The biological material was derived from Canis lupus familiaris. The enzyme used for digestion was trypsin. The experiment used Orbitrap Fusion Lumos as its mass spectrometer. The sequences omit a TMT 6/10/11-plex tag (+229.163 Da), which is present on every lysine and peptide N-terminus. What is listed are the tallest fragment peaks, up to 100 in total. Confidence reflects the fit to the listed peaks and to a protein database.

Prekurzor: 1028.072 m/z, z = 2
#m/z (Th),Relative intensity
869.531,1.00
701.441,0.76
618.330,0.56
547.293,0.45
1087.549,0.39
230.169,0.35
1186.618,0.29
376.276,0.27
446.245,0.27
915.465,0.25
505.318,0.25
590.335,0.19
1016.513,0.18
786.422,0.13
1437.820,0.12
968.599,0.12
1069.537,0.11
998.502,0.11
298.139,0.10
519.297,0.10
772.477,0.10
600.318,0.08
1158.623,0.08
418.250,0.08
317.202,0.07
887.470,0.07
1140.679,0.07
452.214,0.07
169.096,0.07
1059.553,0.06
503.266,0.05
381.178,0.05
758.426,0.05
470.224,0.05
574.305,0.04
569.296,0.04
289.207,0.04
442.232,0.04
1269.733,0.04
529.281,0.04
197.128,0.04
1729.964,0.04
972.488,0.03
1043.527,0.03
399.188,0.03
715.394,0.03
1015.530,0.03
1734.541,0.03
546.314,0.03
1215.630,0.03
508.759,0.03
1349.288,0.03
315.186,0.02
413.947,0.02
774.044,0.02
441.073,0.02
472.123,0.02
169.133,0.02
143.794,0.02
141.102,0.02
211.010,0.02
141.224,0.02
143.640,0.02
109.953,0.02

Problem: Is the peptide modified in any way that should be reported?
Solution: No, there is none to report.

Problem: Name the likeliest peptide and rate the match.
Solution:
1. SETAPAETAVPAPVEK (0.99)

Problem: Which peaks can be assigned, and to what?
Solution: 141.102 [int AP-CO], 169.096 [int AP], 169.133 [int VP-CO], 197.128 [int VP], 230.169 [cleaved tag], 289.207 [a1], 298.139 [int PAE], 317.202 [b1], 376.276 [y1], 399.188 [int ETAP], 418.250 [a2], 446.245 [b2], 470.224 [int PAETA], 505.318 [y2], 519.297 [a3], 529.281 [b3-H2O], 547.293 [b3], 569.296 [int PAETAV], 590.335 [a4], 600.318 [b4-H2O], 618.330 [b4], 701.441 [y4], 758.426 [a6], 772.477 [y5], 786.422 [b6], 869.531 [y6], 887.470 [a7], 915.465 [b7], 968.599 [y7], 998.502 [b8-H2O], 1016.513 [b8], 1059.553 [a9], 1069.537 [b9-H2O], 1087.549 [b9], 1140.679 [y9], 1158.623 [a10], 1186.618 [b10], 1269.733 [y10], 1437.820 [y12]

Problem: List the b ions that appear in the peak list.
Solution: b1, b2, b3, b4, b6, b7, b8, b9 and b10.